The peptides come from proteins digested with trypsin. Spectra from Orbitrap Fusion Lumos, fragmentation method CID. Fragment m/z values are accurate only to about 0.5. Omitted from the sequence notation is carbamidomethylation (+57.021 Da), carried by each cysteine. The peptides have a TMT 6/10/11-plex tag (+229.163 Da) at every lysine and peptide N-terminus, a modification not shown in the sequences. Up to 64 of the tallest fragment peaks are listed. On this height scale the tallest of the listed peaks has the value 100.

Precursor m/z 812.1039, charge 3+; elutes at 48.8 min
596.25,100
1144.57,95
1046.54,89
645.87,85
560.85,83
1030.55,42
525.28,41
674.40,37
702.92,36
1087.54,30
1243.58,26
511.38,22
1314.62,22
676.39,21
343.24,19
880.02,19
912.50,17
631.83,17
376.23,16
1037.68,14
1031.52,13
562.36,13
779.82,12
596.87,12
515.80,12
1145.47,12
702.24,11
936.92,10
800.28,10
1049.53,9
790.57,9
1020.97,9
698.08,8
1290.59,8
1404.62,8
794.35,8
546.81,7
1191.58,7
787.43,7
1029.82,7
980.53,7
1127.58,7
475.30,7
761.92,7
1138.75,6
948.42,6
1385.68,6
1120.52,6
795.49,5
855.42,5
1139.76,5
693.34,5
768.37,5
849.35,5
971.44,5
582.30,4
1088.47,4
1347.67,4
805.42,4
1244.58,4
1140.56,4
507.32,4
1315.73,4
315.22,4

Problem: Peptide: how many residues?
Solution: 20 residues long.

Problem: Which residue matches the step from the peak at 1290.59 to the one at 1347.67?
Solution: With a residue mass of 57.02, glycine (G) matches the gap of 57.08.

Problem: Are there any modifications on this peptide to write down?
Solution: No modifications to list.

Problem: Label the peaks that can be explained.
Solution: y1 +K = 376.23 | y2 +V = 475.30 | y3 +S = 562.36 | y4 +N = 676.39 | y5 +E = 805.42 | y7 +PQ = 1030.55 | y7++ = 515.80 | y8 +G = 1087.54 | y9 +G = 1144.57 | y10 +V = 1243.58 | y11 +A = 1314.62 | y12 +A = 1385.68 | y12++ = 693.34 | y13++ +H = 761.92 | y14++ +G = 790.57 | y19++ = 1046.54 | y19+++ = 698.08 | b1 +L = 343.24 | b5 = 768.37 | b6 +S = 855.42 | b7 +G = 912.50 | b8 +H = 1049.53 | b8++ = 525.28 | b9 +A = 1120.52 | b9++ = 560.85 | b10 +A = 1191.58 | b10++ = 596.25 | b11 +V = 1290.59 | b11++ = 645.87 | b12 +G = 1347.67 | b12++ = 674.40 | b13 +G = 1404.62 | b13++ = 702.92 | b16++ +PQE = 880.02 | b17++ +N = 936.92 | b18++ +S = 980.53 | y5-H2O = 787.43 | y9-NH3 = 1127.58 | y19-H2O++ = 1037.68 | b18-H2O++ = 971.44 | b19-H2O++ = 1020.97 | a1 = 315.22 | y8 isotope = 1088.47 | y9 isotope = 1145.47 | y10 isotope = 1244.58 | y11 isotope = 1315.73

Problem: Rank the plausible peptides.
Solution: {"LPPCASGHAAVGGPQENSVK": "high"}